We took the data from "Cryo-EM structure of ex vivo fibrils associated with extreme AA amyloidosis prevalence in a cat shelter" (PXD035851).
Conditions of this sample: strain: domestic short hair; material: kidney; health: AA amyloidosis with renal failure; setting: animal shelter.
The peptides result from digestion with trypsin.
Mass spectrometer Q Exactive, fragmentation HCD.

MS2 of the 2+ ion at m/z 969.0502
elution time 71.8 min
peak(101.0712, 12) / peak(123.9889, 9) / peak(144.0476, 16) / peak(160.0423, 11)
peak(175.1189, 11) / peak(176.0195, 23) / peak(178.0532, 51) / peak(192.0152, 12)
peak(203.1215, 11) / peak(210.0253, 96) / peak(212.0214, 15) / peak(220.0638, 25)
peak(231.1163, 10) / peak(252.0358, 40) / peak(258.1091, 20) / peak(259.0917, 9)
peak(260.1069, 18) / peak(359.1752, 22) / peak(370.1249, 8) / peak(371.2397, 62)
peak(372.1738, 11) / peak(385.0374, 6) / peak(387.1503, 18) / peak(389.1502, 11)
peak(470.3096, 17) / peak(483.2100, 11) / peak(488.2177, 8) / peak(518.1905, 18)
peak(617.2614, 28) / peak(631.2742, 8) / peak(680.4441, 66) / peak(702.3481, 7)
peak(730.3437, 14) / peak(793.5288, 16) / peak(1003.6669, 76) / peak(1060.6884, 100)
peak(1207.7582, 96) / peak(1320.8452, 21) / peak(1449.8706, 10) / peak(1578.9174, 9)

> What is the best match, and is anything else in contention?
VMQEEIFGPILPIVPVR (prob. 99%)

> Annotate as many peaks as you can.
101.0712 = Q immonium, 175.1189 = y1, 203.1215 = a2, 231.1163 = b2, 258.1091 = int QE, 259.0917 = int EE, 260.1069 = int MQ, 359.1752 = b3, 371.2397 = y3, 372.1738 = int EEI, 387.1503 = int QEE, 389.1502 = int MQE, 470.3096 = y4, 488.2177 = b4, 518.1905 = int MQEE, 617.2614 = b5, 680.4441 = y6, 702.3481 = a6, 730.3437 = b6, 793.5288 = y7, 1003.6669 = y9, 1060.6884 = y10, 1207.7582 = y11, 1320.8452 = y12, 1449.8706 = y13, 1578.9174 = y14

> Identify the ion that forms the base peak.
The annotation at m/z 1060.6884 is y10, which stands for the last 10 residues (GPILPIVPVR), charge 1+.

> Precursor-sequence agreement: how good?
The error is +0.1 ppm, given a calculated m/z of 969.0501.

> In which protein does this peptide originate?
Aldehyde dehydrogenase (ALDH3A2, A0ABI7XY13), residues 327 to 343.

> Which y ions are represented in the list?
y1, y3, y4, y6, y7, y9, y10, y11, y12, y13 and y14.